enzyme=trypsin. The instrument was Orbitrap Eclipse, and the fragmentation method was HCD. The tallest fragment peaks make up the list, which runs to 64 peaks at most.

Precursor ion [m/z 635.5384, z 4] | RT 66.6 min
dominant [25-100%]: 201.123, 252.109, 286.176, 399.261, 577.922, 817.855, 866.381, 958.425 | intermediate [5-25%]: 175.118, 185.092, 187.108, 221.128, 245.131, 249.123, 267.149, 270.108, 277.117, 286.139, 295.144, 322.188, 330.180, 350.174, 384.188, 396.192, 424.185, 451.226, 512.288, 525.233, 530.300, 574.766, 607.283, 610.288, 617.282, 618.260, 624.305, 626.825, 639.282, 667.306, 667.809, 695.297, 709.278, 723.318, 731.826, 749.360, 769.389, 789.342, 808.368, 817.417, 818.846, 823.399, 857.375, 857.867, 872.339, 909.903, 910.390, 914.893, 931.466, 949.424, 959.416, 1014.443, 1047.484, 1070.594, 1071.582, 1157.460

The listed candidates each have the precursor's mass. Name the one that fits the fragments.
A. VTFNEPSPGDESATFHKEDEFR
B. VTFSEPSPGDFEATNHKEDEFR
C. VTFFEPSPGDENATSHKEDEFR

C
b and y ions matched to peaks: 6 for A, 6 for B and 19 for C.

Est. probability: 0.99
Annotated peaks: y_15+++ at 577.922, y_15++ at 866.381, y_17++ at 958.425, y_14++ at 817.855, b_2 at 201.123, int(FF-CO) at 267.149, y_13++ at 789.342, y_17+++ at 639.282, int(TF) at 249.123, int(FF) at 295.144, y_2 at 322.188, y_12++ at 731.826, y_6 at 823.399, y_16++ at 909.903, b_3-H2O at 330.180, int(FE) at 277.117, int(PS) at 185.092, int(TF-CO) at 221.128, b_5 at 624.305, y_1 at 175.118, int(FFE) at 424.185, int(TFFE) at 525.233, y_11++ 13C at 667.809, y_15-NH3++ at 857.867, y_8 at 1047.484, y_5 at 695.297, int(PGD) at 270.108, y_11++ at 667.306, y_3 at 451.226, y_10++ at 610.288, y_15-H2O++ at 857.375, y_9++ at 574.766, y_18-NH3++ at 1014.443, y_17-H2O++ at 949.424, int(TFF) at 396.192, y_12-NH3++ at 723.318